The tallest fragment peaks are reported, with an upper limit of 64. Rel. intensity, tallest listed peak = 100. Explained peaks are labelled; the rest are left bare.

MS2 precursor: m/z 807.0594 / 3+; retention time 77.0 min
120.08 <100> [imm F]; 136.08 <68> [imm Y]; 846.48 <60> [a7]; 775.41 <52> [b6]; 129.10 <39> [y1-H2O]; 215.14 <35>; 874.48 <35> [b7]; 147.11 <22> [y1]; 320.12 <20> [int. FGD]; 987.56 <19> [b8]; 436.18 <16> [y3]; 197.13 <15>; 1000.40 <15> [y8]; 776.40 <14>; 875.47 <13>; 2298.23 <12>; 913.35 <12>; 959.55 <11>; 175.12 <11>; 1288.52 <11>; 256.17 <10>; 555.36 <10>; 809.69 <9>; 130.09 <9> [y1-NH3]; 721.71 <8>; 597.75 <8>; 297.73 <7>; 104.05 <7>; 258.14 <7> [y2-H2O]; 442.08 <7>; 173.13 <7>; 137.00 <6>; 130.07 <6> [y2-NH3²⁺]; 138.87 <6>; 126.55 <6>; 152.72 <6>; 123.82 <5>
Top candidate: YREVLNVIFGDLSDFNTC(cam)EK - probable
Modifications: carbamidomethylation on C18 | Theoretical neutral mass: 2418.1526 Da | Explained intensity: 66% | Bond coverage: 6 of 19 | Order taken from the database: Y1-N6, F9-L12, S13-T17, C18-E19

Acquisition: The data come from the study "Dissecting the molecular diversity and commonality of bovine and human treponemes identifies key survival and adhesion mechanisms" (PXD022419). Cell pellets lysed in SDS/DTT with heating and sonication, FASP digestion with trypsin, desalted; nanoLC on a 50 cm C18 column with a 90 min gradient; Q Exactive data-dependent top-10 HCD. Recorded for this sample: material: cell pellet. The sample was digested using trypsin. The measurements were made on Q Exactive.